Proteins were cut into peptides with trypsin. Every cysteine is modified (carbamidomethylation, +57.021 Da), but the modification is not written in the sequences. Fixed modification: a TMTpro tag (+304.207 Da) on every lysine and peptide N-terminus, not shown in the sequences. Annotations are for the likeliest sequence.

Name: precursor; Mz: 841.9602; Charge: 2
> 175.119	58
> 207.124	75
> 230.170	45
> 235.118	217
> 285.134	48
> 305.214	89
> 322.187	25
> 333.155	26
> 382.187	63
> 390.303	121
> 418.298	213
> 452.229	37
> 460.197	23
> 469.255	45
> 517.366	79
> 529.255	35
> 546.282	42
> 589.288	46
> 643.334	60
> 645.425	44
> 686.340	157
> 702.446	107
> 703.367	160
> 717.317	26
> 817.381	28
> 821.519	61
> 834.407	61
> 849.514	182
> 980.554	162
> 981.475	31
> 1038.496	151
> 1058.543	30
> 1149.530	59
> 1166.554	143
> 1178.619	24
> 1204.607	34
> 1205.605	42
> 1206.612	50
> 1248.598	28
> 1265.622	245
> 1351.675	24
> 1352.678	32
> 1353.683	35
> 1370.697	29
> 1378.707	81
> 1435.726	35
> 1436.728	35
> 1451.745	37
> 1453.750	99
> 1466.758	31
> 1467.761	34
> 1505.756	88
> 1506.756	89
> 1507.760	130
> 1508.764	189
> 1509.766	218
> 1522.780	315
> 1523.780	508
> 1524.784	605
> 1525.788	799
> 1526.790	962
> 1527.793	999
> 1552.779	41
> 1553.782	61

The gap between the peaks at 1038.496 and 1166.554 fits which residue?
Gap 128.058: glutamine (Q), residue mass 128.059.

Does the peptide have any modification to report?
None.

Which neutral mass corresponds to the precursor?
Computed: 1681.906 Da. Method: (m/z − 1.00728) × 2.

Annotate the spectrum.
  175.12 y1
  322.19 y2
  469.26 y3
  703.37 y5
  834.41 y6
  981.48 y7
  1038.50 y8
  1166.55 y9
  1265.62 y10
  418.30 b1
  517.37 b2
  645.43 b3
  702.45 b4
  849.51 b5
  980.55 b6
  452.23 y3-NH3
  589.29 y4-NH3
  686.34 y5-NH3
  817.38 y6-NH3
  1149.53 y9-NH3
  1248.60 y10-NH3
  390.30 a1
  821.52 a5
  333.16 int QGF
  382.19 int PHF
  529.26 int PHFF
  305.21 cleaved tag

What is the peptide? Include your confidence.
LVQGFMPHFFR (prob. 99%)

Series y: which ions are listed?
y1, y2, y3, y5, y6, y7, y8, y9 and y10.